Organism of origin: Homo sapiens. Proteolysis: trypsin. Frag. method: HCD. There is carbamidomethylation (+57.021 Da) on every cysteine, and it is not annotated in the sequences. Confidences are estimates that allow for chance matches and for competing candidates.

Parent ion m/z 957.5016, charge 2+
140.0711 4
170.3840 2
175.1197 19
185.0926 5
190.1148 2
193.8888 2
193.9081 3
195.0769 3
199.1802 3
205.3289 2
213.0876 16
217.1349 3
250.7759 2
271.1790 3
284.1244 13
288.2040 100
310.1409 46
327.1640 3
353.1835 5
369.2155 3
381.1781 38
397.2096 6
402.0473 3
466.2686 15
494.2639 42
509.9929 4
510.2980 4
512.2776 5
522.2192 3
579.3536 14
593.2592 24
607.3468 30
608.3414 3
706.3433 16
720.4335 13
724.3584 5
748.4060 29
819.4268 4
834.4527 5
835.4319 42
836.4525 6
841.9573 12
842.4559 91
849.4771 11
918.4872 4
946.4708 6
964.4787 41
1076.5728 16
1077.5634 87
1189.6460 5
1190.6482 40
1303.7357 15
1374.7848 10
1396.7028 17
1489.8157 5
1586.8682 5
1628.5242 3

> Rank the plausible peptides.
1. ETPPDALILESPFTN(deam)IR [very strong]

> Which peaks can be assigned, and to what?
{"y1": 175.1197, "int. SP": 185.0926, "b2-H2O": 213.0876, "y2-NH3": 271.1790, "int. PDA": 284.1244, "y2": 288.2040, "b3-H2O": 310.1409, "int. PPDA": 381.1781, "int. PDAL": 397.2096, "int. PPDAL": 494.2639, "int. PDALI": 510.2980, "b5-H2O": 522.2192, "b6-H2O": 593.2592, "int. PPDALI": 607.3468, "b7-H2O": 706.3433, "b7": 724.3584, "y6": 748.4060, "b8-H2O": 819.4268, "y7": 835.4319, "y15 2+": 842.4559, "y8-H2O": 946.4708, "y8": 964.4787, "y9": 1077.5634, "y10": 1190.6482, "y11": 1303.7357, "y12": 1374.7848, "y13": 1489.8157, "y14": 1586.8682}

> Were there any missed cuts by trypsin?
No site was missed.

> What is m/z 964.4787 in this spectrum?
The m/z 964.4787 peak is y8, meaning the last 8 residues (ESPFTNIR), charge 1+.

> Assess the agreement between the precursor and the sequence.
m/z calculated: 957.4964. Resulting error: +5.5 ppm.

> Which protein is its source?
Lysophosphatidylserine lipase ABHD12 (ABHD12, Q8N2K0), residues 263 to 279.